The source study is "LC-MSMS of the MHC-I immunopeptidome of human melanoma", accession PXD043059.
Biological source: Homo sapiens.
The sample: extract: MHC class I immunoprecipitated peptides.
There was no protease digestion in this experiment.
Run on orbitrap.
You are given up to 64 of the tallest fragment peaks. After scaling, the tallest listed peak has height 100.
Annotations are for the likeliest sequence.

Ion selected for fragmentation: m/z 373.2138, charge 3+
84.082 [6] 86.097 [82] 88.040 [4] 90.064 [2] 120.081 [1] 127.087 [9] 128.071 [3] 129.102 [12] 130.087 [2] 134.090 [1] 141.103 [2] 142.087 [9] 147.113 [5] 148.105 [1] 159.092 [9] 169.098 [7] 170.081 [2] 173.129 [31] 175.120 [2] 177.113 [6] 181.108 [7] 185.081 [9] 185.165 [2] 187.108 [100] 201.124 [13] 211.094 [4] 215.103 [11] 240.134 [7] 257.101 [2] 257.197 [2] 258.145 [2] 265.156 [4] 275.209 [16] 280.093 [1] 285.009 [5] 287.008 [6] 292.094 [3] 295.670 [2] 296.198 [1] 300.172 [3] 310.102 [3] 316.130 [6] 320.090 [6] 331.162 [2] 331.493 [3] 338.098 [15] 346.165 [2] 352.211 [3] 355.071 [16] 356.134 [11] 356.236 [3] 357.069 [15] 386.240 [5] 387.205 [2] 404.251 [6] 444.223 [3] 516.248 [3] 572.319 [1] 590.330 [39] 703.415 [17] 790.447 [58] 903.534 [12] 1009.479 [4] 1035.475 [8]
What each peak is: 147.113 (y1 +K); 275.209 (y2 +K); 404.251 (y3 +E); 590.330 (y4 +W); 295.670 (y4 2+); 703.415 (y5 +I); 352.211 (y5 2+); 790.447 (y6 +S); 903.534 (y7 +I); 215.103 (b2 +DV); 129.102 (y1-H2O); 130.087 (y1-NH3); 257.197 (y2-H2O); 386.240 (y3-H2O); 572.319 (y4-H2O); 88.040 (a1); 187.108 (a2); 173.129 (internal IS-CO); 201.124 (internal IS); 240.134 (internal EK-H2O); 258.145 (internal EK); 300.172 (internal IW); 316.130 (internal WE); 387.205 (internal SIW); 444.223 (internal WEK); 516.248 (internal SIWE); 84.082 (K-NH3 immonium); 86.097 (L/I immonium); 159.092 (W immonium)
Assignment: DVISIWEKK 99%
Calculated mass: 1116.6179 Da | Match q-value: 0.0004 | Protein match: Golgin subfamily A member 4 (GOLGA4, Q13439) | Position in protein: 1042-1050 | Measured neutral mass: 1116.620 Da